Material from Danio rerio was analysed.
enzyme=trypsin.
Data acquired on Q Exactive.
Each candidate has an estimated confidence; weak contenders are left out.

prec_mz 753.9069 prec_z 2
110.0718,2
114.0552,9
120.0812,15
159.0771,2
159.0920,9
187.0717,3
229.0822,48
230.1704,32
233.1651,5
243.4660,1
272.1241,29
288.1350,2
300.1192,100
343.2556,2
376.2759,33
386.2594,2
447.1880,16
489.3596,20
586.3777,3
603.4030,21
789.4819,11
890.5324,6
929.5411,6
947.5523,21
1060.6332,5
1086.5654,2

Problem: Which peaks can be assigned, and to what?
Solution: 376.2759: y1 | 489.3596: y2 | 603.4030: y3 | 789.4819: y4 | 890.5324: y5 | 947.5523: y6 | 1060.6332: y7 | 114.0552: b1 | 229.0822: b2 | 300.1192: b3 | 447.1880: b4 | 586.3777: y3-NH3 | 929.5411: y6-H2O | 272.1241: a3 | 159.0771: int(GT) | 187.0717: int(DA) | 288.1350: int(TW) | 120.0812: imm F | 159.0920: imm W | 230.1704: whole tag

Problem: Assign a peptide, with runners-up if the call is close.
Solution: [Acetyl]-ADAFIGTWNLK[TMT6plex]
Confidence: 99%

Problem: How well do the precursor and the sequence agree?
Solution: The m/z calculates to 753.9113, so the error is -5.9 ppm.

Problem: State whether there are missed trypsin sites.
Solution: Zero missed sites.